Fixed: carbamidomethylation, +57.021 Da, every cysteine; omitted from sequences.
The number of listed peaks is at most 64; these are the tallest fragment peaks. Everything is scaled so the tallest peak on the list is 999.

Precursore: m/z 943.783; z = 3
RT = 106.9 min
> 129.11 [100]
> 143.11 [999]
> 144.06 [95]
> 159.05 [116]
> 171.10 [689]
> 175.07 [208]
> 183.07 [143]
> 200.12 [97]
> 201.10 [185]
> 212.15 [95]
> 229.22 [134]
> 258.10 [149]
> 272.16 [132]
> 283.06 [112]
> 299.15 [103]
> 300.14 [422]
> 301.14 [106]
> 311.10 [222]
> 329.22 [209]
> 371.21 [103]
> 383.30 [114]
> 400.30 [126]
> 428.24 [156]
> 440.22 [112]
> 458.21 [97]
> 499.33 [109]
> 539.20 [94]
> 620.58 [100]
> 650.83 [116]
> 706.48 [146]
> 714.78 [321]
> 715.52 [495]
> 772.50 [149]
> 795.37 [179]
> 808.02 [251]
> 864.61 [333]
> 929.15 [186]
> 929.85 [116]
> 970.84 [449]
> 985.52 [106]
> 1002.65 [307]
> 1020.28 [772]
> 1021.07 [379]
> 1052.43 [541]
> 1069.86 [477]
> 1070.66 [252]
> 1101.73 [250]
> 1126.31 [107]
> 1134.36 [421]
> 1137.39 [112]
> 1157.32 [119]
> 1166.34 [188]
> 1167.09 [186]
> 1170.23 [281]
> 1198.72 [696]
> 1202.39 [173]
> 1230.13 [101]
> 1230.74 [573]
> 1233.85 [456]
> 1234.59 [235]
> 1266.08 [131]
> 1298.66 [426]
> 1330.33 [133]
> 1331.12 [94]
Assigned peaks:
175.07 y1 +R
795.37 y6
650.83 y10++
714.78 y11++ +Q
772.50 y12++ +D
808.02 y13++ +A
539.20 y13+++
864.61 y14++ +L
929.15 y15++ +E
1002.65 y16++ +M[+15.9949]
1052.43 y17++ +V
1101.73 y18++ +V
1166.34 y19++ +E
1230.13 y21++ +GA
1266.08 y22++ +A
1330.33 y23++ +E
171.10 b2 +AV
300.14 b3 +E
371.21 b4 +A
428.24 b5 +G
499.33 b6 +A
458.21 y4-H2O
143.11 a2
272.16 a3
159.05 immonium W
Call: AVEAGAEVVM[+15.9949]ELADQFWGDRYGMLR, confident
Modified residues: oxidation on M10
Molecular formula: C124H189N33O39S2
Intensity explained: 41%
Protein: Glyoxalase/bleomycin resistance protein/dioxygenase (MSMEI_5530, I7FL00)
Position in protein: 97-121
Species: Mycolicibacterium smegmatis
Observed mass: 2828.327 Da

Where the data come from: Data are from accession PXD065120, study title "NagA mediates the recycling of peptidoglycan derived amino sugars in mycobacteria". Sample source (organism): Mycolicibacterium smegmatis. Sample conditions: material: whole cells; medium: Middlebrook 7H9; time: mid-exponential phase (OD600 0.8); genotype: nagA deletion mutant. Digestion was done with trypsin. Tandem mass spectra were obtained on Orbitrap Fusion. The fragment scans are low resolution (about ±0.5 m/z).